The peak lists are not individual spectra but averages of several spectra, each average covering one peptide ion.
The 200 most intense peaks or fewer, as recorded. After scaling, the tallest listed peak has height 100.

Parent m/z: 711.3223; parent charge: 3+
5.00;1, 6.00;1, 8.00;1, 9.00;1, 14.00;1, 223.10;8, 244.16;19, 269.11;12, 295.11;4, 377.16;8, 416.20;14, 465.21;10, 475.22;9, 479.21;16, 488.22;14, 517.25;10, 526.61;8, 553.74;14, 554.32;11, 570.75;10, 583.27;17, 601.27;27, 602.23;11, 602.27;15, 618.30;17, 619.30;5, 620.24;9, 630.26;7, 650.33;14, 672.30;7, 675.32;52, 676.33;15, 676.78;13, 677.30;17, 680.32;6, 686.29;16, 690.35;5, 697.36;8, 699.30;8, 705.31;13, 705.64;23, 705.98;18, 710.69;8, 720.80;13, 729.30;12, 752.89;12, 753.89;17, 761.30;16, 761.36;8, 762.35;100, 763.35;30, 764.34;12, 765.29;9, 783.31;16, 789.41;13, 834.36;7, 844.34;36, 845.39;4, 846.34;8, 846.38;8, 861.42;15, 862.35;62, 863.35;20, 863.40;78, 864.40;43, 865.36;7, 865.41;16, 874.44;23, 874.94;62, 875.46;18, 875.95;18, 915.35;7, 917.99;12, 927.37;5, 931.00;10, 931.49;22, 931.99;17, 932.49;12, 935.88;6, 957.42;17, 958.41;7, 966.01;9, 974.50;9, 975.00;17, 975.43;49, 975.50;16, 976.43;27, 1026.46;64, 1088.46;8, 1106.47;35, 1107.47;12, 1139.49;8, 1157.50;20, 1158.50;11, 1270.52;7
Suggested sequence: EKDDIC[+57.0215]TIMYTSGTTGDPK (0.99)
Mods: carbamidomethylation on C6 | Chemical formula: C88H142N22O35S2 | Monoisotopic mass: 2130.9449 Da | Order not fixed by the main ion series: E1-I5, G16-D17, P18-K19
Fragment ions:
244.16	y2
295.11	internal MY
416.20	y4
479.21	b8-18(2+)
488.22	b8(2+)
517.25	y5
553.74	b9(2+)
570.75	y11-17(2+)
583.27	b5-18
601.27	b5
602.27	b5 iso1
618.30	y6
619.30	y6 iso1
675.32	y7
676.33	y7 iso1
676.78	b11-18(2+)
705.31	precursor-18(3+)
705.64	precursor-17(3+)
705.98	precursor-17(3+) iso1
720.80	b12-17(2+)
729.30	b12(2+)
761.30	b6
762.35	y8
763.35	y8 iso1
764.34	y8 iso2
834.36	a7
844.34	b7-18
845.39	y9-18
846.38	y9-17
862.35	b7
863.35	b7 iso1
863.40	y9
864.40	y9 iso1
865.41	y9 iso2
935.88	b17-18(2+)
957.42	b8-18
958.41	b8-18 iso1
975.43	b8
976.43	b8 iso1
1026.46	y10
1088.46	b9-18
1106.47	b9
1107.47	b9 iso1
1139.49	y11-18
1157.50	y11
1158.50	y11 iso1

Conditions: Sample organism: Zea mays. The experiment used CID for fragmentation.